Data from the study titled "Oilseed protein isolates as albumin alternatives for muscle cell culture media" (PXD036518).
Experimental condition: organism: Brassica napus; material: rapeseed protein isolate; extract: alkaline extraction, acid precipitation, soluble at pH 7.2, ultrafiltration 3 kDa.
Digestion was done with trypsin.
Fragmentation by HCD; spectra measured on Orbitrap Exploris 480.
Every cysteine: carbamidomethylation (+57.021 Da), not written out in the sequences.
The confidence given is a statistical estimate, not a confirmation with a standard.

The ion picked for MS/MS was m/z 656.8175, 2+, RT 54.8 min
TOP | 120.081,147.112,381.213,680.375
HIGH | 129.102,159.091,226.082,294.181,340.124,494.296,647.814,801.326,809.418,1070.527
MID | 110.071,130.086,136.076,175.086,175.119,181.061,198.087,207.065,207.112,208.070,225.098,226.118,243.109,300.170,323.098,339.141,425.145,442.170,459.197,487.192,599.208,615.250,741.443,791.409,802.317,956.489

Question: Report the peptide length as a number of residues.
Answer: 10 residues in total.

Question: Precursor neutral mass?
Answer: Take the m/z, subtract 1.00728, multiply what remains by 2, and you get 1311.620 Da.

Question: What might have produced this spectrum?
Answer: QNNFEWISFK
Estimated confidence: 99%

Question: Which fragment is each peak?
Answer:
- y1, 147.11
- y2, 294.18
- y3, 381.21
- y4, 494.30
- y5, 680.38
- y6, 809.42
- y7, 956.49
- y8, 1070.53
- b2, 243.11
- y1-H2O, 129.10
- y1-NH3, 130.09
- y6-H2O, 791.41
- b2-H2O, 225.10
- b2-NH3, 226.08
- b3-H2O, 339.14
- b3-NH3, 340.12
- b4-NH3, 487.19
- b5-H2O, 615.25
- b6-H2O, 801.33
- b6-NH3, 802.32
- precursor-H2O^2, 647.81
- internal WI, 300.17
- F immonium, 120.08
- W immonium, 159.09

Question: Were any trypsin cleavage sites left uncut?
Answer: None.

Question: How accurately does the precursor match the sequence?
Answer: Calculated m/z 656.8197 implies an error of -3.3 ppm.

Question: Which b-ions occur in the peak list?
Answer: b2.

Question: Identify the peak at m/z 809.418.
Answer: m/z 809.418, ion y6, the last 6 residues (EWISFK), charge 1+.